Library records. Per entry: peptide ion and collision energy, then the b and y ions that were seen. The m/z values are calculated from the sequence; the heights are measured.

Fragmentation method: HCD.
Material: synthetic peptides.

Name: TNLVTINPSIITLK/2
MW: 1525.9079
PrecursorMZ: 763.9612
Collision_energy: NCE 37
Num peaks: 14
147.113 5 y1
216.098 100 b2
260.197 3 y2
329.182 41 b3
361.245 11 y3
428.250 4 b4
474.329 13 y4
587.413 3 y5
674.445 2 y6
771.497 20 y7
885.540 11 y8
998.624 5 y9
1099.672 15 y10
1198.741 5 y11

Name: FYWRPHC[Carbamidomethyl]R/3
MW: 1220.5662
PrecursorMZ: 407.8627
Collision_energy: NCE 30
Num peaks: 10
175.119 9 y1
285.134 3 y4²⁺
311.139 1 b2
327.163 3 b4²⁺
335.150 3 y2
363.185 7 y5²⁺
456.224 100 y6²⁺
472.209 2 y3
537.756 83 y7²⁺
569.261 30 y4

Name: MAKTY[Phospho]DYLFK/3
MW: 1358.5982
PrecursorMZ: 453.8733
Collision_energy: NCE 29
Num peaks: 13
147.113 45 y1
203.085 3 b2
204.136 3 y3²⁺
294.181 62 y2
407.265 17 y3
570.329 18 y4
579.268 31 y8²⁺
614.786 100 y9²⁺
685.356 9 y5
790.284 11 b6
928.385 12 y6
953.347 9 b7
1029.433 57 y7

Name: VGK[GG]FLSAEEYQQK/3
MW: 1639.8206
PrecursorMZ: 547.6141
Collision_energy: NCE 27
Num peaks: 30
147.113 12 y1
157.097 7 b2
275.171 21 y2
283.650 6 y4²⁺
330.197 4 b5²⁺
373.713 8 b6²⁺
399.235 14 b3
403.230 20 y3
409.232 3 b7²⁺
412.693 5 y6²⁺
448.211 3 y7²⁺
473.753 3 b8²⁺
491.727 3 y8²⁺
538.275 3 b9²⁺
546.303 19 b4
548.269 6 y9²⁺
566.293 75 y4
659.388 33 b5
695.336 100 y5
742.873 9 y11²⁺
746.420 25 b6
771.383 12 y12²⁺
817.457 27 b7
824.378 92 y6
895.416 48 y7
946.499 14 b8
982.448 55 y8
1075.542 6 b9
1095.532 7 y9
1242.600 8 y10

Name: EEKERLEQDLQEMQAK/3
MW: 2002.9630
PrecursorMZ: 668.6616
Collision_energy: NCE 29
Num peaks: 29
147.113 33 y1
218.150 47 y2
259.092 10 b2
346.208 17 y3
367.679 4 y6²⁺
424.221 9 y7²⁺
457.733 8 b7²⁺
477.249 48 y4
521.762 8 b8²⁺
579.275 33 b9²⁺
606.292 83 y5
635.817 16 b10²⁺
699.847 11 b11²⁺
734.350 100 y6
744.877 22 y12²⁺
764.368 21 b12²⁺
785.415 5 b6
809.399 64 y13²⁺
829.888 17 b13²⁺
847.434 49 y7
873.446 80 y14²⁺
893.917 4 b14²⁺
914.458 9 b7
929.436 9 b15²⁺
937.967 3 y15²⁺
962.461 35 y8
1042.516 3 b8
1090.520 16 y9
1157.543 10 b9

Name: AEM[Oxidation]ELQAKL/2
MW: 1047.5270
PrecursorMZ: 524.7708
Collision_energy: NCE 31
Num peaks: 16
132.102 11 y1
201.087 70 b2
260.197 44 y2
331.234 41 y3
348.122 25 b3
424.731 35 y7²⁺
459.293 32 y4
477.165 23 b4
489.252 6 y8²⁺
572.377 36 y5
590.249 16 b5
701.419 56 y6
718.308 11 b6
789.345 15 b7
848.455 100 y7
977.497 7 y8

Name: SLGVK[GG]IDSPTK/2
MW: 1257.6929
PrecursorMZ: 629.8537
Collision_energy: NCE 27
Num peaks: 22
147.113 5 y1
201.123 22 b2
248.160 2 y2
258.145 26 b3
345.213 13 y3
357.213 12 b4
414.235 1 b7²⁺
432.245 27 y4
451.751 24 y7²⁺
501.285 20 y8²⁺
529.796 100 y9²⁺
547.272 25 y5
586.338 15 y10²⁺
599.351 12 b5
660.356 43 y6
712.435 7 b6
827.462 8 b7
902.494 63 y7
914.494 4 b8
1001.563 8 y8
1058.584 56 y9
1112.595 2 b10

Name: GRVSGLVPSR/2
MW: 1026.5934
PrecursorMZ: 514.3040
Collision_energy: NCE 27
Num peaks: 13
175.119 63 y1
214.130 32 b2
262.151 4 y2
313.198 4 b3
359.204 45 y3
458.272 15 y4
570.336 9 b6
571.356 8 y5
628.378 18 y6
669.404 100 b7
715.410 47 y7
814.478 58 y8
853.489 30 b9